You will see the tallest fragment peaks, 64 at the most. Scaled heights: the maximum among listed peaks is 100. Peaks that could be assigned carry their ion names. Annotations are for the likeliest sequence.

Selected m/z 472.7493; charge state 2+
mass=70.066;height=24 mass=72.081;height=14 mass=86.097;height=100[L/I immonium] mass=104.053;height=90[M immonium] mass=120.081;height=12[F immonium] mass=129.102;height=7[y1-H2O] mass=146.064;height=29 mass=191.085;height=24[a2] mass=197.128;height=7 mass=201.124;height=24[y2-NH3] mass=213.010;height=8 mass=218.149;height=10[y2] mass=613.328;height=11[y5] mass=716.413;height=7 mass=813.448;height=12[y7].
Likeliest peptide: MSLTFFAK, 0.90
Molecular formula: C45H69N9O11S | Monoisotopic mass: 943.4837 Da | Error: +0.3 ppm | Bonds covered: 3 of 7 | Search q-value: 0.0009

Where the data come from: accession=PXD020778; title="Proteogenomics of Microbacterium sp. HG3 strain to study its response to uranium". The origin of the sample is Microbacterium sp. Experimental condition: strain: HG3. Proteins were subjected to digestion with trypsin. Recorded on Q Exactive HF.